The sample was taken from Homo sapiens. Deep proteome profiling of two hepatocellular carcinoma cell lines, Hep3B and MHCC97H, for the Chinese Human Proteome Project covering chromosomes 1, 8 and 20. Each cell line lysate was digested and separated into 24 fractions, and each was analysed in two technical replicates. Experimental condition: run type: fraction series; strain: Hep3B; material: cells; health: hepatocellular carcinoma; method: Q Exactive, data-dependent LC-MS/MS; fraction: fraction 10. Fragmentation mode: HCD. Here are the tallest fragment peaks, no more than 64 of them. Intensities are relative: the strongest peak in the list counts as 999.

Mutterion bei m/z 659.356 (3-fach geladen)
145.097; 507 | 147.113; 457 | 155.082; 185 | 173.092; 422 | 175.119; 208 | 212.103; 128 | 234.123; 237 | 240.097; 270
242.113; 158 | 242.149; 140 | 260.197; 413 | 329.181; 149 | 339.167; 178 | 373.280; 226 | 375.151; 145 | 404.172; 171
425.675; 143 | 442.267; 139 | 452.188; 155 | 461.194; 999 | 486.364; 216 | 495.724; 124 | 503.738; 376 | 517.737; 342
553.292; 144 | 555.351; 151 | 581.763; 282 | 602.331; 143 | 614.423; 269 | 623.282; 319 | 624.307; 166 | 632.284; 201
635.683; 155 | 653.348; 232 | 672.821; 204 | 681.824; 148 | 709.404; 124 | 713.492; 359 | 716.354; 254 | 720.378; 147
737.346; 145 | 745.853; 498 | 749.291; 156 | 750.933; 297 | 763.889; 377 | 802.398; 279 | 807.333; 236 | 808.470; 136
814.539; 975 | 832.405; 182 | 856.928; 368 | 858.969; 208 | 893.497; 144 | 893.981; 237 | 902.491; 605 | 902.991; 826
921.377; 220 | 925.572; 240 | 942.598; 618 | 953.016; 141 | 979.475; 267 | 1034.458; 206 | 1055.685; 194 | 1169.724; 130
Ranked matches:
1. ATSTDHGHNLQTVQLLIK, very high
Intensity explained: 73%
Cleavages seen: 14 of 17
Precursor neutral mass: 1975.046 Da
Order not fixed by the main ion series: T4-D5, H6-H8
Labelled peaks: 145.097 a2+ | 147.113 y1+ | 155.082 b2-H2O+ | 173.092 b2+ | 242.113 b3-H2O+ | 242.149 internal LQ | 260.197 y2+ | 329.181 internal QTV | 373.280 y3+ | 404.172 b8++ | 442.267 internal LQTV | 452.188 b9-H2O++ | 461.194 b9++ | 486.364 y4+ | 517.737 b10++ | 581.763 b11++ | 614.423 y5+ | 623.282 b12-H2O++ | 632.284 b12++ | 653.348 parent-H2O+++ | 672.821 b13-H2O++ | 681.824 b13++ | 713.492 y6+ | 737.346 b14-NH3++ | 745.853 b14++ | 750.933 y13++ | 802.398 b15++ | 807.333 b8+ | 814.539 y7+ | 858.969 y15++ | 893.981 y16-NH3++ | 902.491 y16++ | 902.991 y16++ isotope | 921.377 b9+ | 925.572 y8-NH3+ | 942.598 y8+ | 953.016 y17++ | 1034.458 b10+ | 1055.685 y9+ | 1169.724 y10+